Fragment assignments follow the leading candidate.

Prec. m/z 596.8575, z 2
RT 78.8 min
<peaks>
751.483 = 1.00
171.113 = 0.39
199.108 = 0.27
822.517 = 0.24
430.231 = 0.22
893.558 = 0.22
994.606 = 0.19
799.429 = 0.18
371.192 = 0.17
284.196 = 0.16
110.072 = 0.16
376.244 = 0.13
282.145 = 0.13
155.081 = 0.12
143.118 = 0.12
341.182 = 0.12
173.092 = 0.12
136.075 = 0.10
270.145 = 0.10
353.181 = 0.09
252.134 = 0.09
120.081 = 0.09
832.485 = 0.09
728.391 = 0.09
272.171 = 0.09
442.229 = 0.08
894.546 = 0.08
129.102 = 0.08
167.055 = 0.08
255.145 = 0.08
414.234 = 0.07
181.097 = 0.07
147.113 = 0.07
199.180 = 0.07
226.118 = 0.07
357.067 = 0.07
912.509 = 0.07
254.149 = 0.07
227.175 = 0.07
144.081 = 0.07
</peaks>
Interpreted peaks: 272.171 is y2 | 751.483 is y7 | 376.244 is y7 2+ | 822.517 is y8 | 893.558 is y9 | 994.606 is y10 | 199.108 is b2 | 371.192 is b4 | 442.229 is b5 | 255.145 is y2-NH3 | 181.097 is b2-H2O | 282.145 is b3-H2O | 353.181 is b4-H2O | 171.113 is a2 | 414.234 is a5 | 155.081 is PG internal | 173.092 is TA internal | 199.180 is IL-CO internal | 226.118 is APG internal | 227.175 is IL internal | 252.134 is PTA-H2O internal | 254.149 is PGV internal | 270.145 is PTA internal | 341.182 is PTAA internal
Hits:
#1 TPTAAPGVILPR 90%
Modifications: none
Theoretical neutral mass: 1191.6976 Da
Error: +2.4 ppm
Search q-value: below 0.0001
Protein: IQCH-like ATP-grasp domain-containing protein (CHLRE_10g440950v5, A0A2K3DAH7)
Protein's organism: Chlamydomonas reinhardtii
Neutral mass: 1191.700 Da

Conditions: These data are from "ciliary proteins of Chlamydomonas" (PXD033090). Origin (species): Chlamydomonas reinhardtii. Sample details: strain: 21gr (CC-1690, mt+); genotype: wild type; material: cilia. The proteins had been digested by trypsin. MS/MS on Q Exactive HF, fragmentation by HCD.